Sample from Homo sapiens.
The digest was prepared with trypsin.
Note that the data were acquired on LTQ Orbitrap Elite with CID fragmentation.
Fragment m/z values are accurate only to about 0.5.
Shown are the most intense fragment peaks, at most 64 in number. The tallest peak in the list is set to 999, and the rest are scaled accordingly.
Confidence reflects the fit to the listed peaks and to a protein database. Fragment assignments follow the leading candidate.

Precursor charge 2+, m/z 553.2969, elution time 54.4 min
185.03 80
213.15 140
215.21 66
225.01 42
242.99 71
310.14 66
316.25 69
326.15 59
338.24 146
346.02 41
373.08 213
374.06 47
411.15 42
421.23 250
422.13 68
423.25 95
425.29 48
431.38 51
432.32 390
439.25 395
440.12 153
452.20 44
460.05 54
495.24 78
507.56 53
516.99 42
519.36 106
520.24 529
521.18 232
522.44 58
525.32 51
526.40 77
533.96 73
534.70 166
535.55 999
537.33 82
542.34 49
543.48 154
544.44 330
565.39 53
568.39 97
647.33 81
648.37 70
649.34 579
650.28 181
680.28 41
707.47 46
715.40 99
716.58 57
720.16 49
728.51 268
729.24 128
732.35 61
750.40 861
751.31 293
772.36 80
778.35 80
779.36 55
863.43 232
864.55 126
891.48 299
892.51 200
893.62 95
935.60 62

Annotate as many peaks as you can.
- y2 +YK(+6.02), 316.25
- y3 +G, 373.08
- y4 +F, 520.24
- y5 +E, 649.34
- y6 +T, 750.40
- y7 +L, 863.43
- y7^2, 432.32
- b2 +EL, 242.99
- y6-18, 732.35
- y7-18^2, 423.25
- b2-18, 225.01
- b3-18, 338.24
- b4-18, 439.25
- b6-18, 715.40
- b7-18, 772.36
- a2, 215.21
- precursor-18^2, 544.44
- y3 M+1, 374.06
- b4-18 M+1, 440.12
- y4 M+1, 521.18
- y5 M+1, 650.28
- b6-18 M+1, 716.58
- y6 M+1, 751.31
- y7 M+1, 864.55

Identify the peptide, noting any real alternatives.
ELLTEFGYK(+6.02)
Match confidence: very high, 99%
Alternatives: none in contention

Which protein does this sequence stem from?
Elongation factor Tu, mitochondrial (TUFM, P49411), residues 204 to 212.

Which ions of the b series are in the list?
b2.

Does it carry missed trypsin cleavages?
Zero missed sites.